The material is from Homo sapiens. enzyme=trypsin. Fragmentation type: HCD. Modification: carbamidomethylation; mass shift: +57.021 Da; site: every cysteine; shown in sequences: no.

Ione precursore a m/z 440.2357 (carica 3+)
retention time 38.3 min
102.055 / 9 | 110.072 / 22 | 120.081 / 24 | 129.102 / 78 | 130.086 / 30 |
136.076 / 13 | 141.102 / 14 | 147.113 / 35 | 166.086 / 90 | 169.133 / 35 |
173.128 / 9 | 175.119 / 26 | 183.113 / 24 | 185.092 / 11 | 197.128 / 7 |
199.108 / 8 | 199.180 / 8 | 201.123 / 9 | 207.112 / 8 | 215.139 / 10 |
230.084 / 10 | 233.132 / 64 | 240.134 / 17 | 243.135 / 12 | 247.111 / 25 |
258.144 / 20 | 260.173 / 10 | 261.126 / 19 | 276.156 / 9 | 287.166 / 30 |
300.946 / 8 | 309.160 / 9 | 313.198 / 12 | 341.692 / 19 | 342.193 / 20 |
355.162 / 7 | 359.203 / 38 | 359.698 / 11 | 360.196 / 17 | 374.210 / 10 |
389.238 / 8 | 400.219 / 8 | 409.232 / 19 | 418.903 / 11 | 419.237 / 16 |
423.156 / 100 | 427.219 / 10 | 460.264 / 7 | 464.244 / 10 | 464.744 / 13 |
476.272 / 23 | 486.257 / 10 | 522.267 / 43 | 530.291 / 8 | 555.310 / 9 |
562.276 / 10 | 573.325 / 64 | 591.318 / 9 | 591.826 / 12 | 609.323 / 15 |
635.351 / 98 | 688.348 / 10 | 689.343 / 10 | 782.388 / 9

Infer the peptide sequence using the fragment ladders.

Charge 3+ and m/z 440.2357 put the neutral mass of the precursor at 1317.685 Da.

Beginning at water plus a proton (19.018), read the y ions from the C-terminus:
y1 147.113: +128.095 = K
y2 276.156: +129.043 = E
y3 389.238: +113.082 = L/I
y4 476.272: +87.034 = S
y5 573.325: +97.053 = P
y6 688.348: +115.023 = D
From the final y ion to the full peptide (MH+): 630.34 = residues left unassigned

Take a proton (1.007) as the start and read the b series from the N-terminus:
b2 261.126: +260.119 = maybe L/I + M(+15.99), or P + Y; order not shown
b3 374.210: +113.084 = L/I

Given the precursor mass, the b ion at 374.210 and the y ion at 688.348 break bonds that are 257.14 apart: maybe E + K, or R + T; order not shown

That gives <gap 260.119>L<gap 257.14>DPSLEK; these steps do not settle the rest. Mass does not tell L from I, so L stands for either.

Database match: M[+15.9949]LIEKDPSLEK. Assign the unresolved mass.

M[+15.9949]L accounts for the 260.119 gap (calc. 260.119).
EK accounts for the 257.14 gap (calc. 257.138).
The whole peptide comes to 1317.685 Da, against 1317.685 measured.

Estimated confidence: 99%
Peaks accounted for: 102.055 is immonium E, 129.102 is y1-H2O, 130.086 is y1-NH3, 147.113 is y1, 197.128 is b2-CH4SO, 233.132 is a2, 258.144 is y2-H2O, 261.126 is b2, 276.156 is y2, 287.166 is y5++, 374.210 is b3, 389.238 is y3, 418.903 is parent-CH4SO+++, 419.237 is parent-CH4SO+++ isotope, 427.219 is PSLE internal, 464.244 is y8-H2O++, 476.272 is y4, 486.257 is IEKD internal, 555.310 is y5-H2O, 573.325 is y5, 688.348 is y6